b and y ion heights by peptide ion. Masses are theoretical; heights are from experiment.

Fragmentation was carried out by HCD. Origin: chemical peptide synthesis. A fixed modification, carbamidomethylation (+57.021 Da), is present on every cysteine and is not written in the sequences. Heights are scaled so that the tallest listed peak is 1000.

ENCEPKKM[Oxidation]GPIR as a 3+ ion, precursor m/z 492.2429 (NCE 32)
175.119 / 100 [y(1)]; 193.132 / 30 [y(3) 2+]; 221.642 / 20 [y(4) 2+]; 244.093 / 50 [b(2)];
288.203 / 10 [y(2)]; 295.160 / 20 [y(5) 2+]; 359.207 / 80 [y(6) 2+]; 385.256 / 100 [y(3)];
404.123 / 30 [b(3)]; 423.255 / 110 [y(7) 2+]; 442.277 / 340 [y(4)]; 471.781 / 1000 [y(8) 2+];
536.303 / 50 [y(9) 2+]; 589.313 / 170 [y(5)]; 616.318 / 330 [y(10) 2+]; 673.339 / 90 [y(11) 2+];
717.408 / 140 [y(6)]; 845.503 / 30 [y(7)]; 942.555 / 60 [y(8)]

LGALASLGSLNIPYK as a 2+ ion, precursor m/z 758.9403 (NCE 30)
147.113 / 70 [y(1)]; 171.113 / 180 [b(2)]; 242.150 / 730 [b(3)]; 310.176 / 70 [y(2)];
355.234 / 110 [b(4)]; 407.229 / 1000 [y(3)]; 426.271 / 90 [b(5)]; 513.303 / 70 [b(6)];
520.313 / 90 [y(4)]; 634.356 / 80 [y(5)]; 638.369 / 10 [y(12) 2+]; 747.440 / 60 [y(6)];
834.472 / 100 [y(7)]; 891.493 / 610 [y(8)]; 997.568 / 30 [b(11)]; 1004.578 / 200 [y(9)];
1091.609 / 480 [y(10)]; 1110.652 / 40 [b(12)]; 1162.647 / 360 [y(11)]; 1275.731 / 40 [y(12)]

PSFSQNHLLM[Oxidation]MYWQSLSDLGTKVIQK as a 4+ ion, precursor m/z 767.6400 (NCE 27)
147.113 / 667 [y(1)]; 185.092 / 667 [b(2)]; 388.255 / 333 [y(3)]; 399.680 / 333 [b(7) 2+];
443.790 / 667 [y(8) 2+]; 456.222 / 1000 [b(8) 2+]; 586.282 / 1000 [b(10) 2+]; 644.877 / 667 [y(12) 2+];
651.802 / 667 [b(11) 2+]; 708.906 / 333 [y(13) 2+]; 733.334 / 667 [b(12) 2+]; 773.488 / 1000 [y(7)];
798.353 / 333 [b(7)]; 801.946 / 1000 [y(14) 2+]; 826.373 / 333 [b(13) 2+]; 883.478 / 667 [y(15) 2+];
948.998 / 333 [y(16) 2+]; 961.823 / 333 [y(24) 3+]; 990.833 / 667 [y(25) 3+]; 1022.516 / 333 [y(17) 2+];
1079.058 / 333 [y(18) 2+]; 1088.631 / 667 [y(10)]

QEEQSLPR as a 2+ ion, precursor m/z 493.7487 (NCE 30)
175.119 / 185 [y(1)]; 258.108 / 163 [b(2)]; 272.172 / 1000 [y(2)]; 300.677 / 11 [y(5) 2+];
385.256 / 239 [y(3)]; 387.151 / 98 [b(3)]; 472.288 / 772 [y(4)]; 600.346 / 446 [y(5)];
729.389 / 620 [y(6)]; 858.432 / 141 [y(7)]

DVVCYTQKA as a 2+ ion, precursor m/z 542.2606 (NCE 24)
215.103 / 1000 [b(2)]; 218.150 / 230 [y(2)]; 314.171 / 360 [b(3)]; 346.208 / 70 [y(3)];
385.679 / 80 [y(6) 2+]; 435.213 / 980 [y(7) 2+]; 447.256 / 190 [y(4)]; 474.202 / 100 [b(4)];
484.747 / 70 [y(8) 2+]; 497.737 / 530 [b(8) 2+]; 610.320 / 370 [y(5)]; 637.265 / 50 [b(5)];
738.313 / 30 [b(6)]; 770.350 / 920 [y(6)]; 866.371 / 40 [b(7)]; 869.419 / 840 [y(7)];
994.466 / 20 [b(8)]

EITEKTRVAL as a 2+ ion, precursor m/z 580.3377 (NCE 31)
132.102 / 80 [y(1)]; 203.139 / 40 [y(2)]; 243.134 / 190 [b(2)]; 344.229 / 60 [y(6) 2+];
408.751 / 70 [y(7) 2+]; 429.738 / 80 [b(7) 2+]; 458.309 / 80 [y(4)]; 459.274 / 570 [y(8) 2+];
479.272 / 70 [b(8) 2+]; 514.790 / 150 [b(9) 2+]; 515.816 / 180 [y(9) 2+]; 559.356 / 360 [y(5)];
687.451 / 450 [y(6)]; 816.494 / 390 [y(7)]; 917.541 / 1000 [y(8)]; 957.536 / 40 [b(8)];
1028.573 / 50 [b(9)]